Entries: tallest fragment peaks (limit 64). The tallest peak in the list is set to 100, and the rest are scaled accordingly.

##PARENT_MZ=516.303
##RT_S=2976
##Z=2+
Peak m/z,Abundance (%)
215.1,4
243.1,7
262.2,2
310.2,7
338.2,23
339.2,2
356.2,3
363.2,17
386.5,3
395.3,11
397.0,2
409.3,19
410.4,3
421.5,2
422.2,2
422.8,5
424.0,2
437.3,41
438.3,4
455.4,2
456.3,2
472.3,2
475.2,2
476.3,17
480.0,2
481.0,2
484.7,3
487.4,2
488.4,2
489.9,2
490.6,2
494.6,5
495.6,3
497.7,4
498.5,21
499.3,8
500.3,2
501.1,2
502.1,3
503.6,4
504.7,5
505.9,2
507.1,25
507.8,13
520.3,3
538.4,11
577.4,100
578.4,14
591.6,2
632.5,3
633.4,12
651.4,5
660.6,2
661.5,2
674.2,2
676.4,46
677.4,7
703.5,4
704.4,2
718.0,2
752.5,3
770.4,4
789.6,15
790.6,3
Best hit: ELIVTITDK
Estimated confidence: 99%
Molecular formula: C46H82N10O16
Explained intensity: 68%
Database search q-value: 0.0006
Observed mass: 1030.591 Da
Residues whose order the peaks leave open: E1-L2, D8-K9
Identified fragments: 215.1 a2; 243.1 b2; 262.2 y2; 338.2 b3-H2O; 356.2 b3; 363.2 y3; 395.3 y7²⁺; 437.3 b4-H2O; 438.3 b4-H2O+i; 476.3 y4; 507.1 prec-H2O²⁺; 538.4 b5-H2O; 577.4 y5; 578.4 y5+i; 651.4 b6-H2O; 676.4 y6; 677.4 y6+i; 752.5 b7-H2O; 770.4 b7; 789.6 y7; 790.6 y7+i

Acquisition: The sample was taken from Clostridioides difficile 050-P50-2011. Cells lysed by sonication in urea/thiourea/CHAPS buffer, acetone precipitation, SDS-PAGE with lanes cut into 10 slices, in-gel trypsin digestion; nanoLC (self-packed C18, 80 min acetic acid/acetonitrile gradient) on an Orbitrap Elite. Experimental condition: material: cells (cytoplasmic proteome); genotype: wild type; treatment: high iron; dose: 15 µM iron; time: exponential growth phase; medium: Clostridium difficile minimal medium (CDMM). The sample was digested using trypsin. The measurements used LTQ Orbitrap Elite as the mass spectrometer and CID for fragmentation. Fragment tolerance: 0.5 m/z.